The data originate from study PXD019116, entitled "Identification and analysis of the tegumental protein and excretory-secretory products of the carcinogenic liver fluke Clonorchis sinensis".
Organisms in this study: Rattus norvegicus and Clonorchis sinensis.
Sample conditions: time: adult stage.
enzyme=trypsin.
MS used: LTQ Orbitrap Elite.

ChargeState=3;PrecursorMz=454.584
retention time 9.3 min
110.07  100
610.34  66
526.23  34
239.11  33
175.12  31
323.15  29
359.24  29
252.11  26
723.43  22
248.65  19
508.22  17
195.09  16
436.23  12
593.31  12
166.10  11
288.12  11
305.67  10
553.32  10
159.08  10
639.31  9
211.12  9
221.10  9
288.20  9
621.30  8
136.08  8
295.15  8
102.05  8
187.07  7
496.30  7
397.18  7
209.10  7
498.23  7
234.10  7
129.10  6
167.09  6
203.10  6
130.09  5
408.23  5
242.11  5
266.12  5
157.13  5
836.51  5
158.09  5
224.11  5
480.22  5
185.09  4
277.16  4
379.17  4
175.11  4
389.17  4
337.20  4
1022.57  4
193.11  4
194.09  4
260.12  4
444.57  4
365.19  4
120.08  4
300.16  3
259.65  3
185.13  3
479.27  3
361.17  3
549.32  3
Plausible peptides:
  HTTGELLGGHAIR, 99%
Formula: C58H96N20O18 | Cleavages seen: 11 of 12 | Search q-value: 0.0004 | Neutral mass: 1360.730 Da | Residues whose order the peaks leave open: H1-T2
Peak labels:
102.05 Imm-E
110.07 Imm-H
157.13 int(AI-CO)
158.09 y1-NH3
159.08 int(TG)
167.09 int(GH-CO)
175.11 int(TT-CO)
175.12 y1
185.09 int(TT-H2O)
185.13 int(AI)
187.07 int(GE)
195.09 int(GH)
203.10 int(TT)
209.10 int(HA)
211.12 a2
221.10 b2-H2O
239.11 b2
248.65 y4^2
252.11 int(GGH)
266.12 int(GHA)
277.16 y5^2
288.12 int(TGE)
288.20 y2
300.16 int(GEL)
305.67 y6^2
323.15 int(GGHA)
359.24 y3
365.19 int(LGGH)
379.17 b4-H2O
389.17 int(TTGE)
397.18 b4
479.27 y4-NH3
496.30 y4
498.23 a5
508.22 b5-H2O
526.23 b5
553.32 y5
593.31 y6-NH3
610.34 y6
621.30 b6-H2O
639.31 b6
723.43 y7
836.51 y8
1022.57 y10